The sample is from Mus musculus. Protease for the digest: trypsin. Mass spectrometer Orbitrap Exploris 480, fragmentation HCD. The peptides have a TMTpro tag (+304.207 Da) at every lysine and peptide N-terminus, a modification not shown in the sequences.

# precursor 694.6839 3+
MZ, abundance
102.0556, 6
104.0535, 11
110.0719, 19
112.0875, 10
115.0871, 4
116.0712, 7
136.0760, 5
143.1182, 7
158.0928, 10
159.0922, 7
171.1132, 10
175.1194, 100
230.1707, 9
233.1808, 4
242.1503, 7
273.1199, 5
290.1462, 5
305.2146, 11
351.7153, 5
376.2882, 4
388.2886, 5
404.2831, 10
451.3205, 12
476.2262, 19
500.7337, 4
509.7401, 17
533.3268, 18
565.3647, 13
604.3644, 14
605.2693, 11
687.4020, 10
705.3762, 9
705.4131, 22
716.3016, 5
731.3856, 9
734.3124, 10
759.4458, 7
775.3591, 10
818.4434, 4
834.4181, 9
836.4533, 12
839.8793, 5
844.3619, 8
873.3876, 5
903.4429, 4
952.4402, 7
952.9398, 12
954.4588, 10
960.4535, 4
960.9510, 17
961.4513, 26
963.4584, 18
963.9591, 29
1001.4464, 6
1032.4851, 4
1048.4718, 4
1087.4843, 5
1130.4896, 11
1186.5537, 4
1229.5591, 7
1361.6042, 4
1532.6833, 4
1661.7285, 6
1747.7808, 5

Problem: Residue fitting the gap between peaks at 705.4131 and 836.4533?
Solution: The peaks are 131.0402 apart, matching methionine (M) with residue mass 131.0405.

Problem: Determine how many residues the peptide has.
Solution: Residue count: 14.

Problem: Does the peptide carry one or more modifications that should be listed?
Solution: Modifications to report: none.

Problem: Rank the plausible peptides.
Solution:
  VEATMVEQREEWDR: 0.99

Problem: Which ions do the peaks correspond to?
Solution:
102.0556 immonium E
104.0535 immonium M
112.0875 immonium R-NH3
158.0928 y1-NH3
159.0922 immonium W
175.1194 y1
273.1199 y2-NH3
290.1462 y2
305.2146 cleaved tag
376.2882 a1
404.2831 b1
476.2262 y3
500.7337 y7-H2O^2
509.7401 y7^2
533.3268 b2
604.3644 b3
605.2693 y4
687.4020 b4-H2O
705.4131 b4
716.3016 y5-H2O
734.3124 y5
775.3591 y12^2
818.4434 b5-H2O
836.4533 b5
839.8793 y13^2
873.3876 y6-NH3
954.4588 b13^2
1001.4464 y7-NH3
1130.4896 y8-NH3
1229.5591 y9-NH3
1532.6833 y12-NH3
1661.7285 y13-NH3

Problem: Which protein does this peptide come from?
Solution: Small ribosomal subunit protein uS5m (Mrps5, Q99N87), residues 170 to 183.

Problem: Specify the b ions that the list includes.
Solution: b1, b2, b3, b4, b5 and b13.